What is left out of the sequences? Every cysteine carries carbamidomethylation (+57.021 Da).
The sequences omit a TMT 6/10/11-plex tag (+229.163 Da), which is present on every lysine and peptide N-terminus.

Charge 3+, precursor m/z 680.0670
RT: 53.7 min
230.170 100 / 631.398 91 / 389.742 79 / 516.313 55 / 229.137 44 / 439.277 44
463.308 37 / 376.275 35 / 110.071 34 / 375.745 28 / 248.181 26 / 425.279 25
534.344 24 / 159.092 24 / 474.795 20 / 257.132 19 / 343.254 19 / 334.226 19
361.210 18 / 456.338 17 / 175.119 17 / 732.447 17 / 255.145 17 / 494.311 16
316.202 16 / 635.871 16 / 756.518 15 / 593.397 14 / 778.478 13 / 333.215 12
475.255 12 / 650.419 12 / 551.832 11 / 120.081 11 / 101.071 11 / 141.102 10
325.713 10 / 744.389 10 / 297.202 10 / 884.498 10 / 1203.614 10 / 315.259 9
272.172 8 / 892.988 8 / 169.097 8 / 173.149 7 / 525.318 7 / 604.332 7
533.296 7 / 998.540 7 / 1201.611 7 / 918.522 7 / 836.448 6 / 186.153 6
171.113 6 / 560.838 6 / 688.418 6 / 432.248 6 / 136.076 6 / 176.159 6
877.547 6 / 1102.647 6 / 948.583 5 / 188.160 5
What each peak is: 376.28 [y1], 463.31 [y2], 534.34 [y3], 631.40 [y4], 316.20 [y4^2], 732.45 [y5], 918.52 [y6], 343.25 [b1], 456.34 [b2], 593.40 [b3], 297.20 [b3^2], 650.42 [b4], 325.71 [b4^2], 778.48 [b5], 389.74 [b5^2], 877.55 [b6], 439.28 [b6^2], 948.58 [b7], 474.80 [b7^2], 525.32 [b8^2], 560.84 [b9^2], 516.31 [b8-H2O^2], 1102.65 [b9-H2O], 551.83 [b9-H2O^2], 315.26 [a1], 141.10 [int PA-CO], 169.10 [int PA], 171.11 [int VA], 101.07 [immonium Q], 110.07 [immonium H], 159.09 [immonium W], 230.17 [tag ion]
Sequence: LLHGQVATAWTPASK 99%
PTMs: only the fixed ones | Chemical formula: C88[13C]8H154N22[15N]2O24 | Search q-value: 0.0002

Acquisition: Proteolysis was carried out with trypsin. Recorded with HCD fragmentation (instrument: Q Exactive).